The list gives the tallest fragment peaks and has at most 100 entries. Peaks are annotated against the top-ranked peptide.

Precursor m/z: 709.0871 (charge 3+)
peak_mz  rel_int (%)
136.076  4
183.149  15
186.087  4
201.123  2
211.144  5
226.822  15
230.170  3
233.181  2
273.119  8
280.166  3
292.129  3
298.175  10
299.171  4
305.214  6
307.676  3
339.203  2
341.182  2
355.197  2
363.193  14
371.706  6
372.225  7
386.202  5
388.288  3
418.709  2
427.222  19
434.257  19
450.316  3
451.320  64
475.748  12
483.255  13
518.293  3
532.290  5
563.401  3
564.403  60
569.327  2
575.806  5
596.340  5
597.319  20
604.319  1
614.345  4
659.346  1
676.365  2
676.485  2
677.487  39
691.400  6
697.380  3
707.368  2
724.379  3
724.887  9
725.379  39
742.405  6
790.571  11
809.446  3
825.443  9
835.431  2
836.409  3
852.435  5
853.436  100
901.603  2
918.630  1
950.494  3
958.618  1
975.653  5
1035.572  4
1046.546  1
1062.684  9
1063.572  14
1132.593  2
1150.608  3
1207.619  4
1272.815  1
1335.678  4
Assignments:
m/z 451.32: y1
m/z 564.40: y2
m/z 677.49: y3
m/z 790.57: y4
m/z 918.63: y5
m/z 975.65: y6
m/z 1062.68: y7
m/z 1272.82: y9
m/z 434.26: b1
m/z 597.32: b2
m/z 725.38: b3
m/z 853.44: b4
m/z 950.49: b5
m/z 1063.57: b6
m/z 1150.61: b7
m/z 1207.62: b8
m/z 1335.68: b9
m/z 901.60: y5-NH3
m/z 958.62: y6-NH3
m/z 707.37: b3-H2O
m/z 835.43: b4-H2O
m/z 836.41: b4-NH3
m/z 1046.55: b6-NH3
m/z 1132.59: b7-H2O
m/z 569.33: a2
m/z 697.38: a3
m/z 825.44: a4
m/z 1035.57: a6
m/z 183.15: internal PI-CO
m/z 186.09: internal GQ
m/z 201.12: internal IS
m/z 211.14: internal PI
m/z 273.12: internal SGQ
m/z 280.17: internal PIS-H2O
m/z 292.13: internal YQ
m/z 298.18: internal PIS
m/z 299.17: internal GQL
m/z 339.20: internal QPI
m/z 355.20: internal PISG
m/z 386.20: internal ISGQ
m/z 483.26: internal PISGQ
m/z 596.34: internal PISGQL
m/z 136.08: imm. Y
m/z 305.21: cleaved tag
Call: (+304.21)-EYQQPISGQLLLK(+304.21) (0.99)
PTMs: a TMTpro tag on the N-terminus and a TMTpro tag on K13
Monoisotopic mass: 2124.2440 Da
Precursor mass error: -2.1 ppm
Explained intensity: 78%
Bond coverage: 12 of 12
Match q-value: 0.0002
Precursor neutral mass: 2124.239 Da
Stretches of unproven order: none

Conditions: The proteins underwent trypsin digestion. The instrument in this experiment was Orbitrap Fusion Lumos.